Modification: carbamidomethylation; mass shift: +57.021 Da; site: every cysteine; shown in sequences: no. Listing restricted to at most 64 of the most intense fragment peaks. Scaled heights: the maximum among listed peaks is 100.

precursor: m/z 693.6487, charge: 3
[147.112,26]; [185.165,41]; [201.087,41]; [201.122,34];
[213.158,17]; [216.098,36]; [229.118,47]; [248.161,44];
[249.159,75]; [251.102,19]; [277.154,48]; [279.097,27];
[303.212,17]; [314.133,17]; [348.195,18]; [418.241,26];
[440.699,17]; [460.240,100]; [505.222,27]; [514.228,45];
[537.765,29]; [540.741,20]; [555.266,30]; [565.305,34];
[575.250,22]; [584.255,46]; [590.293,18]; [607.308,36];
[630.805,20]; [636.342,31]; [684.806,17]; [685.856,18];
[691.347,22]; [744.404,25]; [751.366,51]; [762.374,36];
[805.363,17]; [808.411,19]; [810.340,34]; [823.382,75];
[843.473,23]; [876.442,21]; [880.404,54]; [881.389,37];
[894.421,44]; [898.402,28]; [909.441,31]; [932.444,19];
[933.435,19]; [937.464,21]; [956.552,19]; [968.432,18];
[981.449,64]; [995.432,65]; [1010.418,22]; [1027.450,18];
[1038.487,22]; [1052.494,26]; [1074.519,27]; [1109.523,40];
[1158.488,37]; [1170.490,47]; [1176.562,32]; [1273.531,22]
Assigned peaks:
147.112	y1
248.161	y2
460.240	y4
607.308	y5
823.382	y7
894.421	y8
981.449	y9
1052.494	y10
898.402	b8
1027.450	b9
514.228	b9^2
805.363	y7-H2O
880.404	b8-H2O
881.389	b8-NH3
440.699	b8-H2O^2
1010.418	b9-NH3
505.222	b9-H2O^2
540.741	b10-H2O^2
314.133	int SPE
Rank 1: QFTHSPEAEASAESFPDTK
Estimated probability: 99%
Other possibilities: none found
Molecular formula: C90H131N23O34 | Matched intensity: 34% | Cleavages seen: 9 of 18 | Organism: Bos taurus | Measured neutral mass: 2077.924 Da | Order taken from the database: Q1-A8, E13-S14, P16-D17

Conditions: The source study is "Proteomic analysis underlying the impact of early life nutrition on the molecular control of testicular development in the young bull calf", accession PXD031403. Sample origin: Bos taurus. Recorded for this sample: material: testes parenchyma. Digestion enzyme: trypsin. The measurements used Q Exactive as the mass spectrometer and HCD for fragmentation.